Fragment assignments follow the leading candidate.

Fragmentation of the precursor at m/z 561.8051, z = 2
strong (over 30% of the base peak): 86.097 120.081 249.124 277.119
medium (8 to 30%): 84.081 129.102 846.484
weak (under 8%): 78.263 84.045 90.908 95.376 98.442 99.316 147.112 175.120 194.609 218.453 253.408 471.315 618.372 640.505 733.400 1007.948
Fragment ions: y1 +K = 147.11 | y6 = 618.37 | y7 +D = 733.40 | y8 +I = 846.48 | b2 +FE = 277.12 | y1-H2O = 129.10 | a2 = 249.12 | E-H2O immonium = 84.05 | L/I immonium = 86.10 | F immonium = 120.08
Best hit: FEIDVASLTK, 0.90
Modified residues: none
Monoisotopic mass: 1121.5968 Da
Matched intensity: 82%
Bonds covered: 4 of 9
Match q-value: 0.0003
Species: Nitrososphaera viennensis
Precursor neutral mass: 1121.596 Da

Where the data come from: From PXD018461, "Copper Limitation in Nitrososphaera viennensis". The sample analysed here came from Nitrososphaera viennensis EN76. Sample details: strain: EN76; material: cells; treatment: copper limitation (TETA chelator); time: 13 days; extract: TRIzol protein extract. The digestion used trypsin. Instrument for these spectra: Q Exactive Plus. Charge deconvolution was applied to those fragments whose charge was readable.